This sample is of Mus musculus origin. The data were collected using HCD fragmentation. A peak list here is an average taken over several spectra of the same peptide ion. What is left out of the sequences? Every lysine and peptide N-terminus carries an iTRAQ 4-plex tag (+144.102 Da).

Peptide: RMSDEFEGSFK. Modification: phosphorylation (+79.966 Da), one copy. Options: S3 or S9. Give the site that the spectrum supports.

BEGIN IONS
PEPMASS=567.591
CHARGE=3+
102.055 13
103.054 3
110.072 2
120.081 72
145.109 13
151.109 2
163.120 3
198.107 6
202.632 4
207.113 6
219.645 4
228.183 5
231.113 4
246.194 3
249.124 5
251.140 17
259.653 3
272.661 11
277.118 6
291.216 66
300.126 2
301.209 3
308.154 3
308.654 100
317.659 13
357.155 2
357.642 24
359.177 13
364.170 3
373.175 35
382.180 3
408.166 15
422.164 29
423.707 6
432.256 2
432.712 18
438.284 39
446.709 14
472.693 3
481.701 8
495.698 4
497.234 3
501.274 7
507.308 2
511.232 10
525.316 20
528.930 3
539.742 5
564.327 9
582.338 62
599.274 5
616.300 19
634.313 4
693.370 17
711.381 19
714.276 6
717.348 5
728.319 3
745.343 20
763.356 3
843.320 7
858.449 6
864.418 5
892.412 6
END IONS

The modified site is S3, giving RMS[Phospho]DEFEGSFK. The observation of b4 2+ at 357.642, b5 2+ at 422.164 and y4 at 582.338 is consistent with S3 and inconsistent with S9.

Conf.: 99%
Peak assignments: 291.216 is y1 | 438.284 is y2 | 219.645 is y2 2+ | 525.316 is y3 | 582.338 is y4 | 711.381 is y5 | 858.449 is y6 | 301.209 is b1 | 151.109 is b1 2+ | 432.256 is b2 | 300.126 is b3 2+ | 714.276 is b4 | 357.642 is b4 2+ | 843.320 is b5 | 422.164 is b5 2+ | 495.698 is b6 2+ | 507.308 is y3-H2O | 564.327 is y4-H2O | 693.370 is y5-H2O | 501.274 is b3-H3PO4 | 251.140 is b3-H3PO4 2+ | 616.300 is b4-H3PO4 | 308.654 is b4-H3PO4 2+ | 745.343 is b5-H3PO4 | 373.175 is b5-H3PO4 2+ | 892.412 is b6-H3PO4 | 446.709 is b6-H3PO4 2+ | 511.232 is b7-H3PO4 2+ | 539.742 is b8-H3PO4 2+ | 249.124 is int(EF-CO) | 277.118 is int(EF) | 102.055 is immonium E | 120.081 is immonium F | 145.109 is tag ion